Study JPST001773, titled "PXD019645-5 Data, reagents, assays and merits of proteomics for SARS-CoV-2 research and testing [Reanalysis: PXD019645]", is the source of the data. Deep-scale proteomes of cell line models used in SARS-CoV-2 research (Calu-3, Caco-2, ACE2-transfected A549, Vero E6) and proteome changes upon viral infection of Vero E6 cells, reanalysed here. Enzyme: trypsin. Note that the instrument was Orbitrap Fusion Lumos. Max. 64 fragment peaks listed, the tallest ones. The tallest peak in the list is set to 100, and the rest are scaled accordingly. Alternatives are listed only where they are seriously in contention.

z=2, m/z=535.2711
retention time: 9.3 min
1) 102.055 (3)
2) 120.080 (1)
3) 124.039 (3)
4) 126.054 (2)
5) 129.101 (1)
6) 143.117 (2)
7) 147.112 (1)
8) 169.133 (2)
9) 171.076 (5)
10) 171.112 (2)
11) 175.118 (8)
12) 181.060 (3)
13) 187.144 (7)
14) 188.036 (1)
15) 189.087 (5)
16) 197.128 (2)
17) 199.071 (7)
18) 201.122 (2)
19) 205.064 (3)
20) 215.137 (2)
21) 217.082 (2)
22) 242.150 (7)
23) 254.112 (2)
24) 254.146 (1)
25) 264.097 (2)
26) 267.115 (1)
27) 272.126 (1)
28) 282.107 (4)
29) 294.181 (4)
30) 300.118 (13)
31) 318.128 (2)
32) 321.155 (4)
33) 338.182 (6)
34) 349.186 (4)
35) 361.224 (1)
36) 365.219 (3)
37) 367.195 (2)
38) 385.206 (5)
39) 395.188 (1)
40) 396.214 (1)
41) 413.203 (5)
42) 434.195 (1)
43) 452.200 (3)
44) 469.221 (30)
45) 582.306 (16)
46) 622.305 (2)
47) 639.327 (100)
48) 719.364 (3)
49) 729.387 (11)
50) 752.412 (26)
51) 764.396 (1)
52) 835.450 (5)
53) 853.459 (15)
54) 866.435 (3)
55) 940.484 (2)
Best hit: ESTLGIMYR (firm)
Formula: C46H76N12O15S
Theoretical neutral mass: 1068.5274 Da
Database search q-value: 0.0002
Observed mass: 1068.528 Da
Stretches of unproven order: none
Interpreted peaks: 102.055 a1 | 143.117 internal LG-28 | 171.112 internal LG | 175.118 y1 | 187.144 internal TL-28 | 189.087 a2 | 197.128 internal TL-18 | 199.071 b2-18 | 215.137 internal TL | 217.082 b2 | 300.118 b3-18 | 318.128 b3 | 321.155 y2-17 | 338.182 y2 | 413.203 b4-18 | 469.221 y3 | 582.306 y4 | 622.305 y5-17 | 639.327 y5 | 752.412 y6 | 835.450 y7-18 | 853.459 y7 | 940.484 y8